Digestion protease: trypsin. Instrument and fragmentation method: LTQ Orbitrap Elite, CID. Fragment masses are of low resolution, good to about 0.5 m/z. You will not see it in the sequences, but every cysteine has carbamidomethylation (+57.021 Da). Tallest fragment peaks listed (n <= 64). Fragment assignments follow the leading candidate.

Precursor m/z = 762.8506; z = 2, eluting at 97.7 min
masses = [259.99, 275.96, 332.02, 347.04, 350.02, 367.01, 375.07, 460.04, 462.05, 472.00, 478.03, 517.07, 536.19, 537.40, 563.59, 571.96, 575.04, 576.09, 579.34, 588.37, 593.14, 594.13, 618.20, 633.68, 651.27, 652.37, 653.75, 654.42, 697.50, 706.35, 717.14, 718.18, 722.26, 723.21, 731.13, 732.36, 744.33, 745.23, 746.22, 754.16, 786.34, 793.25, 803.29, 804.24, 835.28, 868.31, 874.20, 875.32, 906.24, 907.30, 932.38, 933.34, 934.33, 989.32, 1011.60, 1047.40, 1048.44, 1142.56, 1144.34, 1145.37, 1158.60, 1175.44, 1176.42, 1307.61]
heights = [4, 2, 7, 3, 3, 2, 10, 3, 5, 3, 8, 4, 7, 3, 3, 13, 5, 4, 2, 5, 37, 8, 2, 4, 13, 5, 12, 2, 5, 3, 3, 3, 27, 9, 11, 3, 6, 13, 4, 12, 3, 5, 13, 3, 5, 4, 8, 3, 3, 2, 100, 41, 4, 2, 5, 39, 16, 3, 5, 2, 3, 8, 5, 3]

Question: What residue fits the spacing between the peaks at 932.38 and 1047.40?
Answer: Observed 115.02, residue mass 115.03, matched to aspartate (D).

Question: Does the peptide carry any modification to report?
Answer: Modified: yes (oxidation on M10).

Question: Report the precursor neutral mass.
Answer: 1523.687 Da; that is (m/z − 1.00728) times 2.

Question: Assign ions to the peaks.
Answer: 275.96 -> y2, 332.02 -> b3-H2O, 350.02 -> b3, 460.04 -> b4-H2O, 478.03 -> b4, 536.19 -> y4, 575.04 -> b5-H2O, 588.37 -> y10++, 593.14 -> b5, 594.13 -> b5 isotope, 651.27 -> y5, 652.37 -> y5 isotope, 653.75 -> y11++, 722.26 -> y6, 723.21 -> y6 isotope, 803.29 -> b7, 804.24 -> b7 isotope, 835.28 -> y7, 874.20 -> b8, 875.32 -> b8 isotope, 932.38 -> y8, 933.34 -> y8 isotope, 989.32 -> b9, 1047.40 -> y9, 1048.44 -> y9 isotope, 1175.44 -> y10, 1176.42 -> y10 isotope

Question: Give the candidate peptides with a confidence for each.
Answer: MSMQDPIADM(ox)LTR
Estimated probability: 99%

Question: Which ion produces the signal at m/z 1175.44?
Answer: The peak at m/z 1175.44 is the ion y10, which here means the last 10 residues (QDPIADMLTR), charge 1+.

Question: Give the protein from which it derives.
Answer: Small ribosomal subunit protein uS8 (rpsH, P0A7W9), residues 1 to 13.

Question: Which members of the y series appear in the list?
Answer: y2, y4, y5, y6, y7, y8, y9, y10 and y11.

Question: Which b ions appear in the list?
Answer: b3, b4, b5, b7, b8 and b9.